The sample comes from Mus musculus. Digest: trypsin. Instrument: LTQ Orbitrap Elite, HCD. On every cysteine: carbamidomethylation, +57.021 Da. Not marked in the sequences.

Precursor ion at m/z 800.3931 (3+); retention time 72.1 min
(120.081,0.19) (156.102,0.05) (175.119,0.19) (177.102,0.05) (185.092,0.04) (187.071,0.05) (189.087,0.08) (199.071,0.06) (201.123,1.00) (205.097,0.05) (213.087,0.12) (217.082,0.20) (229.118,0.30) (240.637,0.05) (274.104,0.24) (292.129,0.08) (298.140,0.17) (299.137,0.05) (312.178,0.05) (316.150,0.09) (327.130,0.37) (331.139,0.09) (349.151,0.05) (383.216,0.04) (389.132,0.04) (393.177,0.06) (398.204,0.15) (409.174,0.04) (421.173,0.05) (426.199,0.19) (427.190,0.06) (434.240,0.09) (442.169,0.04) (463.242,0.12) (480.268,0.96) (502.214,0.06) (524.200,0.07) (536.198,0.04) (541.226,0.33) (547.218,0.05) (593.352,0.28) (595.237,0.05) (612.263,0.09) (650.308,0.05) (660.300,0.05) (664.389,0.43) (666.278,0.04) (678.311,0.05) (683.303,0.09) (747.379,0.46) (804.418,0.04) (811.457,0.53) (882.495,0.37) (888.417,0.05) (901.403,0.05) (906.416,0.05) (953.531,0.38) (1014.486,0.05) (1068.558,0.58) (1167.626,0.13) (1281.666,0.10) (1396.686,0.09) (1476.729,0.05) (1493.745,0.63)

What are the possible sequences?
N(deam)ISEGFSGIPDNVDAAFALPAHR
Estimated confidence: 0.98

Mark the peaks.
- imm(F), 120.081
- y1, 175.119
- internal-GF-CO, 177.102
- internal-PD-CO, 185.092
- internal-EG, 187.071
- internal-SE-CO, 189.087
- internal-SE-H2O, 199.071
- a2, 201.123
- internal-GF, 205.097
- internal-PD, 213.087
- internal-SE, 217.082
- b2, 229.118
- y4(2+), 240.637
- internal-SEG, 274.104
- internal-GFS, 292.129
- b3-H2O, 298.140
- y2, 312.178
- b3, 316.150
- internal-PDN, 327.130
- internal-GFSG, 349.151
- y3, 383.216
- internal-SEGF, 421.173
- internal-PDNV, 426.199
- y4-NH3, 463.242
- y4, 480.268
- b5, 502.214
- internal-PDNVD, 541.226
- y5, 593.352
- internal-PDNVDA, 612.263
- y6, 664.389
- y14(2+), 747.379
- y7, 811.457
- y8, 882.495
- b9-H2O, 888.417
- b9, 906.416
- y9, 953.531
- y10, 1068.558
- y11, 1167.626
- y12, 1281.666
- y13, 1396.686
- y14-NH3, 1476.729
- y14, 1493.745